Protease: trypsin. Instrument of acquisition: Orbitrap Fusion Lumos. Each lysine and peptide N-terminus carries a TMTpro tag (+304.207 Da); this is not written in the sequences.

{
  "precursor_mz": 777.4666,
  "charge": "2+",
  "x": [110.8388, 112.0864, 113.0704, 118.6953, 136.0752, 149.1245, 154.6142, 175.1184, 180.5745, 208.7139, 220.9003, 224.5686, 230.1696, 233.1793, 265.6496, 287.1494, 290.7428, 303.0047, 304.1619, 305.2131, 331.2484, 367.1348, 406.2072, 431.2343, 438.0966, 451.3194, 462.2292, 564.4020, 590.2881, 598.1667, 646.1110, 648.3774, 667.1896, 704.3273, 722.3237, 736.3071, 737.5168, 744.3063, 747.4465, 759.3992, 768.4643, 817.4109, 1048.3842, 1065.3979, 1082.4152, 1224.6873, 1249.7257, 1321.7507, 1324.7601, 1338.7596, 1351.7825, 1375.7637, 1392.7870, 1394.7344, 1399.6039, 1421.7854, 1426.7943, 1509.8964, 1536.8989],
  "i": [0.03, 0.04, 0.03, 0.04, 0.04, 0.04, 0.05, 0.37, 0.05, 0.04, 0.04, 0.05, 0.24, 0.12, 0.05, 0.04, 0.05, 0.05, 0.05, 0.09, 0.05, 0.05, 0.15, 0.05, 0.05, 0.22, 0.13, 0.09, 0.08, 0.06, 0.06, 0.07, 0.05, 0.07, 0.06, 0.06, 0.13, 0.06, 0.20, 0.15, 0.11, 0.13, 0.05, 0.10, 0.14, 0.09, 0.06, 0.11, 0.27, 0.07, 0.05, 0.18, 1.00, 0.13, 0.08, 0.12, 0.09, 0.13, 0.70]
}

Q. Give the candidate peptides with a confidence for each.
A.
1. KLNQGTER - near certain, 99%

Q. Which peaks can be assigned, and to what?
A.
* 175.1184 = y1
* 304.1619 = y2
* 462.2292 = y4
* 590.2881 = y5
* 704.3273 = y6
* 817.4109 = y7
* 737.5168 = b1
* 768.4643 = p-H2O^2
* 112.0864 = imm(R-NH3)
* 305.2131 = whole tag

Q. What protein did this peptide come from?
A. NADPH--cytochrome P450 reductase (Por, P37040), residues 291 to 298.

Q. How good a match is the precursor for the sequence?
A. The calculated m/z comes out at 777.4664, for an error of +0.3 ppm.